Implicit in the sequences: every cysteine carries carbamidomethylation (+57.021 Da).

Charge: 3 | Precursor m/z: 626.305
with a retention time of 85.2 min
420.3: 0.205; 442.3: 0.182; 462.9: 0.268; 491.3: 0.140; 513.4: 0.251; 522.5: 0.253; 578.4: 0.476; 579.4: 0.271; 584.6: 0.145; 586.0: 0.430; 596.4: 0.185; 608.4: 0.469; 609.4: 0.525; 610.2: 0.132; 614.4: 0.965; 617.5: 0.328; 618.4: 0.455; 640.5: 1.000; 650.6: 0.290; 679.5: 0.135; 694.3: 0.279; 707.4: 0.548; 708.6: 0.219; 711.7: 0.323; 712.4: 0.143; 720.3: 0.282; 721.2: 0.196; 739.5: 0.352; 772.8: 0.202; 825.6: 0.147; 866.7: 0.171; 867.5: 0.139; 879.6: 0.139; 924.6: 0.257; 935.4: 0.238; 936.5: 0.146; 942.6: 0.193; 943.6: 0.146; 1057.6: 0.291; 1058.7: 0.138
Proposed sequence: unassigned

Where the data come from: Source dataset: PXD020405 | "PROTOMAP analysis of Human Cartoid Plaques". The origin of the sample is Homo sapiens. Experimental condition: material: carotid atherosclerotic plaque tissue; clinical group: carotid atherosclerosis; method: SDS-PAGE in-gel tryptic digest, label-free LC-MS/MS; fraction: gel band 1. The peptides result from digestion with trypsin. Precursor fragmentation: CID. Fragment tolerance: 0.5 m/z.